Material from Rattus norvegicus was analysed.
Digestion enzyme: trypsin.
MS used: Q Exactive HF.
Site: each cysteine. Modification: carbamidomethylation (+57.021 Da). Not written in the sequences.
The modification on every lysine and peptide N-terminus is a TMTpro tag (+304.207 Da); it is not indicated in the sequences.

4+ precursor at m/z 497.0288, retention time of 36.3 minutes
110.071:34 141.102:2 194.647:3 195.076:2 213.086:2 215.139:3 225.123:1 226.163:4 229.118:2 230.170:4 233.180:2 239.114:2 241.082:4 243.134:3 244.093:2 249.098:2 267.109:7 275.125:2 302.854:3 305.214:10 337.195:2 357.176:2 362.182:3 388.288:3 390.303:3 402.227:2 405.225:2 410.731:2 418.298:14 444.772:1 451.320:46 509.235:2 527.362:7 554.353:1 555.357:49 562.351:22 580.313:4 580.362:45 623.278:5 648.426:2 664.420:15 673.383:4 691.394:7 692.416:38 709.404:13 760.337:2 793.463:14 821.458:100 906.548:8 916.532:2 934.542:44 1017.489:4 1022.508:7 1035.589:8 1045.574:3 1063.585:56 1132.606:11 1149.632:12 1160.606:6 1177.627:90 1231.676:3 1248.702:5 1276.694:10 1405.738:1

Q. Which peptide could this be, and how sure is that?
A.
1) LHHELENVEEK (confidence 0.99)

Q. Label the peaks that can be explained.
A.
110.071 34 H immonium
141.102 2 unknown
194.647 3 unknown
195.076 2 unknown
213.086 2 unknown
215.139 3 int EL-CO
225.123 1 int EL-H2O
226.163 4 y1++
229.118 2 int VE
230.170 4 unknown
233.180 2 unknown
239.114 2 int HE-CO
241.082 4 unknown
243.134 3 int EL
244.093 2 int EN
249.098 2 int HE-H2O
267.109 7 int HE
275.125 2 int HH
302.854 3 unknown
305.214 10 intact tag
337.195 2 unknown
357.176 2 int LEN
362.182 3 unknown
388.288 3 unknown
390.303 3 a1+
402.227 2 b4-H2O++
405.225 2 unknown
410.731 2 unknown
418.298 14 b1+
444.772 1 unknown
451.320 46 y1+
509.235 2 int HELE
527.362 7 a2+
554.353 1 unknown
555.357 49 b2+
562.351 22 y2-H2O+
580.313 4 b7-H2O++
580.362 45 y2+
623.278 5 unknown
648.426 2 unknown
664.420 15 a3+
673.383 4 unknown
691.394 7 y3-H2O+
692.416 38 b3+
709.404 13 y3+
760.337 2 unknown
793.463 14 a4+
821.458 100 b4+
906.548 8 a5+
916.532 2 b5-H2O+
934.542 44 b5+
1017.489 4 unknown
1022.508 7 unknown
1035.589 8 a6+
1045.574 3 b6-H2O+
1063.585 56 b6+
1132.606 11 unknown
1149.632 12 a7+
1160.606 6 b7-NH3+
1177.627 90 b7+
1231.676 3 unknown
1248.702 5 a8+
1276.694 10 b8+
1405.738 1 b9+